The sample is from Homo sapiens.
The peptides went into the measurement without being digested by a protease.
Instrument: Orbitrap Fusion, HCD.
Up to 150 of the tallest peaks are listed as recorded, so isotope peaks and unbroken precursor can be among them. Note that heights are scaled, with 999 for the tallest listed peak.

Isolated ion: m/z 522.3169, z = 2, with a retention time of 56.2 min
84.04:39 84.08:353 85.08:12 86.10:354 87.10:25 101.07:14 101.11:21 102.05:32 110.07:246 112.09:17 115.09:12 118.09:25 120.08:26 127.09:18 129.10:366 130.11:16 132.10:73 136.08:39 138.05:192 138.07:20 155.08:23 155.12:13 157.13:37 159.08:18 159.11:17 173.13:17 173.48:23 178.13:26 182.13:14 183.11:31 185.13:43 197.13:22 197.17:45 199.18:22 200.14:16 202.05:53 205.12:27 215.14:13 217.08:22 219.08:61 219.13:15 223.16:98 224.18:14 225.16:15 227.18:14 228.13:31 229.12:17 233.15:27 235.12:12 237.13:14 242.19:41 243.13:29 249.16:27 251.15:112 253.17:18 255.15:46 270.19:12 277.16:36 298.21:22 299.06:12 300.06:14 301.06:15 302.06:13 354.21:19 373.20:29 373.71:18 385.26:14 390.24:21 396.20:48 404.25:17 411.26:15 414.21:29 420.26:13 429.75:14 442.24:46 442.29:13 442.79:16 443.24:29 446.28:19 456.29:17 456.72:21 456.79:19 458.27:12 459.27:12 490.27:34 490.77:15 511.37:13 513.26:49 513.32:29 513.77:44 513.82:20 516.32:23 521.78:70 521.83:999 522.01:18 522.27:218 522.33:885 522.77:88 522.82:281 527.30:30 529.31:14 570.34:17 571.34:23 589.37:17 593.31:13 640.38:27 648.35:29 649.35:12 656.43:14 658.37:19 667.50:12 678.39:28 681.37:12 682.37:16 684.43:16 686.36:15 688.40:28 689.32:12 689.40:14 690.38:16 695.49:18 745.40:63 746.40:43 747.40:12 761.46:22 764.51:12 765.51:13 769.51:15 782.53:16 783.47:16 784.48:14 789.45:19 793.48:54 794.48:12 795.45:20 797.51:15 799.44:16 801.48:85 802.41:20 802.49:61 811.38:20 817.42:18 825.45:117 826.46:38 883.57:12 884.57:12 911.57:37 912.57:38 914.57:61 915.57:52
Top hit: HLYILKASV, near certain
Modifications: none; Error: +1.7 ppm; Bonds covered: 6 of 8; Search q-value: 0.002; Protein: Schlafen family member 5 (SLFN5, Q08AF3); Position in protein: 883-891; Taxon: Homo sapiens; Measured neutral mass: 1042.619 Da
What each peak is:
84.08	imm. K-NH3
85.08	imm. K-NH3 M+1
86.10	imm. L/I
87.10	imm. L/I M+1
101.11	imm. K
110.07	imm. H
118.09	y1
136.08	imm. Y
205.12	y2
223.16	a2
251.15	b2
255.15	b4-H2O++
390.24	internal LYI
396.20	b3-H2O
404.25	y4
411.26	b7-H2O++
414.21	b3
420.26	b7++
527.30	b4
640.38	b5
793.48	y7
794.48	y7 M+1
Likely interfering peptide: KIIRALSEI [z=2] - y1 132.10, b2 242.19, b4 511.37, y6 688.40, b6 695.49, b7 782.53, y7 801.48, b8 911.57, y8 914.57